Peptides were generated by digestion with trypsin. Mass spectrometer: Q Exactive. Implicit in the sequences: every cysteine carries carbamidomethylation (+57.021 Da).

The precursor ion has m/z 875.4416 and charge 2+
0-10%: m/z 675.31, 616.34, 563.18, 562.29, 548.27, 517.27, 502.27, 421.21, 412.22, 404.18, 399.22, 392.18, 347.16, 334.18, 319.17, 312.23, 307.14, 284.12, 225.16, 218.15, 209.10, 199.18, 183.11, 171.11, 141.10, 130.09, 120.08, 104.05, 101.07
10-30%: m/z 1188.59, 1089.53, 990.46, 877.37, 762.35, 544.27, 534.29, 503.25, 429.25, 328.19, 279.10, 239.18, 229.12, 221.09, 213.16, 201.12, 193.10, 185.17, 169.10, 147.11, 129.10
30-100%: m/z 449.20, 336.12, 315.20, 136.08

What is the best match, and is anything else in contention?
- LGYDLVVLDSMDNPAK	99%

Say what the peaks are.
104.05 [immonium M], 129.10 [y1-H2O], 130.09 [y1-NH3], 136.08 [immonium Y], 141.10 [int(PA-CO)], 147.11 [y1], 169.10 [int(PA)], 171.11 [b2], 185.17 [int(LV-CO)], 193.10 [int(GY-CO)], 201.12 [y2-NH3], 213.16 [int(LV)], 218.15 [y2], 221.09 [int(GY)], 229.12 [int(DL)], 279.10 [int(YD)], 312.23 [int(LVV)], 315.20 [y3], 328.19 [int(DLV)], 334.18 [b3], 336.12 [int(GYD)], 392.18 [int(YDL)], 412.22 [y4-NH3], 421.21 [a4], 429.25 [y4], 449.20 [b4], 534.29 [a5], 544.27 [y5], 562.29 [b5], 675.31 [y6], 762.35 [y7], 877.37 [y8], 990.46 [y9], 1089.53 [y10], 1188.59 [y11]

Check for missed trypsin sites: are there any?
None.

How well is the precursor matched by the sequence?
The mass error is +1.8 ppm, as the calculated m/z is 875.4400.

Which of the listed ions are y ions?
y1, y2, y3, y4, y5, y6, y7, y8, y9, y10 and y11.